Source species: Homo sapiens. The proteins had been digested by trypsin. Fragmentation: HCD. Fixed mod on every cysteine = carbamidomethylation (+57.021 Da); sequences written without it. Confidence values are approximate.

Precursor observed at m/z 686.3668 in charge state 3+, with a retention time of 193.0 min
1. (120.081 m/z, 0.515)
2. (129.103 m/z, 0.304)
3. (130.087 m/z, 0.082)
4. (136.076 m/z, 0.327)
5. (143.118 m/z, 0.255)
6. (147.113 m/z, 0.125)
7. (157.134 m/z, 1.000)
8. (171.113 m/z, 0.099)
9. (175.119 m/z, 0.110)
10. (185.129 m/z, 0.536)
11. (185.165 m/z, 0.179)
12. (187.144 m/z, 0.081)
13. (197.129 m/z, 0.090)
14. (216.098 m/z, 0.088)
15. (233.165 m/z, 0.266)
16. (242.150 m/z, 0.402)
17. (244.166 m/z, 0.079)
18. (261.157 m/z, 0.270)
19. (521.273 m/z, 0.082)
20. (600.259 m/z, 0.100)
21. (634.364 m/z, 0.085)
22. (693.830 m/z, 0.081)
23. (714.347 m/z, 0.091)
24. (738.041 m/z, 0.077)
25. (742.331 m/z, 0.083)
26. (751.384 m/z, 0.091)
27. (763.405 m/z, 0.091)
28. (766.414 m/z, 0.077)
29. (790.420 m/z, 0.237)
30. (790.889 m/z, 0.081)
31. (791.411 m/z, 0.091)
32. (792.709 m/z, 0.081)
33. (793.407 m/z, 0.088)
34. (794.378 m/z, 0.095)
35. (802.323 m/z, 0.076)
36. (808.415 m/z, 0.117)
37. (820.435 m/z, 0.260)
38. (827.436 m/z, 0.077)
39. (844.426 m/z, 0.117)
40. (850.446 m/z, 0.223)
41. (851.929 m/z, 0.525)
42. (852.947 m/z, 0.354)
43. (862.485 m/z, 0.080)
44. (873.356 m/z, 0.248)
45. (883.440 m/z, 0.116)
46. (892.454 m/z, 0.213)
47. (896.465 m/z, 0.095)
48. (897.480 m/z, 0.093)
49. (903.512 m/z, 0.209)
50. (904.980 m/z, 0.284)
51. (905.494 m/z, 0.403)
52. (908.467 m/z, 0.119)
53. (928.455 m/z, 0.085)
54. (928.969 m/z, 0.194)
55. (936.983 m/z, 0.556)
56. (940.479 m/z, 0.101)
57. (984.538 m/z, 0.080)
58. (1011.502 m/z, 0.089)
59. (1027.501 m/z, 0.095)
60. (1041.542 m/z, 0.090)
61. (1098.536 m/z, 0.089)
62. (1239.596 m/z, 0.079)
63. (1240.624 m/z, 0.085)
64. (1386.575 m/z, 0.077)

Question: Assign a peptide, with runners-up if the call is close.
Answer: {"AIGISNFNHLQVEM(+15.99)ILNK": "high, 99%"}

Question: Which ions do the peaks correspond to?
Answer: imm. F = 120.08; y1-H2O = 129.10; y1-NH3 = 130.09; int IG-CO = 143.12; y1 = 147.11; a2 = 157.13; int IG = 171.11; b2 = 185.13; b3 = 242.15; y4++ = 244.17; y2 = 261.16; y5 = 634.36; y12++ = 751.38; y6 = 763.41; y13++ = 808.42; y14++ = 851.93; y7 = 862.49; y15++ = 908.47; y16-NH3++ = 928.46; y16++ = 936.98; y17-H2O++ = 984.54